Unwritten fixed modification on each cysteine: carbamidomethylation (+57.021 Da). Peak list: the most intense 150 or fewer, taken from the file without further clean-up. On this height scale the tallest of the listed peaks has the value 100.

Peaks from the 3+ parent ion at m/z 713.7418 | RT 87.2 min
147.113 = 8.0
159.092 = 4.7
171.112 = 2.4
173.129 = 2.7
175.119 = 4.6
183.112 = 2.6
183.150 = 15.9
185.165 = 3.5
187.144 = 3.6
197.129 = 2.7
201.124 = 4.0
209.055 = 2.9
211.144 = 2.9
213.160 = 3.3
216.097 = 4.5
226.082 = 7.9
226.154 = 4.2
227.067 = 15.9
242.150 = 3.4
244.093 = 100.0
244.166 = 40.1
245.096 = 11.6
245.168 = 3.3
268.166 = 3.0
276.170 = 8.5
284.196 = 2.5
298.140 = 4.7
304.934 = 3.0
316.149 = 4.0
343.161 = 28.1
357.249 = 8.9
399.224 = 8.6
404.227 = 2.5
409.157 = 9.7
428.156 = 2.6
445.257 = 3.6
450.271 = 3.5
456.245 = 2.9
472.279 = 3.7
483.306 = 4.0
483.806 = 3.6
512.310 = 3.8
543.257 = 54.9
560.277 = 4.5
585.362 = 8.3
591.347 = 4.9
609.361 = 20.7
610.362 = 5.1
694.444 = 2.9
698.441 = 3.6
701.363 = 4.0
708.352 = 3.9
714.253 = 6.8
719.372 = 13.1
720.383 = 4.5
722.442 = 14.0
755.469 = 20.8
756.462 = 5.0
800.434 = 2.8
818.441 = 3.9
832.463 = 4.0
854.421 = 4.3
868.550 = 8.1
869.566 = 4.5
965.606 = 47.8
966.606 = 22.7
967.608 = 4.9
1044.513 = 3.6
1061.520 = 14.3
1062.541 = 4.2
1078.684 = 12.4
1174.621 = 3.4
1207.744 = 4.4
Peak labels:
147.113,y1
171.112,internal LG
173.129,internal LS-CO
183.112,internal LS-H2O
183.150,internal LP-CO
185.165,internal VL-CO
201.124,internal LS
211.144,internal LP
213.160,internal VL
216.097,a2
226.082,b2-H2O
226.154,y2-H2O
227.067,b2-NH3
242.150,internal QL
244.093,b2
244.166,y2
245.096,b2 isotope
245.168,y2 isotope
268.166,internal PLG
276.170,internal FK
284.196,internal LGL
298.140,internal LSD-H2O
316.149,internal LSD
343.161,b3
357.249,y3
399.224,internal GLLD
404.227,internal FKQ
456.245,b4
472.279,y4
483.306,y9++
483.806,y9++ isotope
585.362,y5
609.361,internal PLGLLD
610.362,internal PLGLLD isotope
698.441,y6
755.469,y7
868.550,y8
965.606,y9
966.606,y9 isotope
967.608,y9 2nd isotope
1044.513,b9-NH3
1061.520,b9
1078.684,y10
1174.621,b10
Call: DQVLSDFKQLPLGLLDLPK 0.99
Precursor error: +2.3 ppm | Bonds covered: 13 of 18 | Source protein: VWFD domain-containing protein (DPMN_105036, A0A9D4H8U5) | Residues: 1259-1277 | Species: Dreissena polymorpha | Observed mass: 2138.204 Da

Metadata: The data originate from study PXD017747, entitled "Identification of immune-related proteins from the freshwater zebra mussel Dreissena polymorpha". The sample derives from Dreissena polymorpha. Protease: trypsin. The spectra were recorded on Q Exactive HF.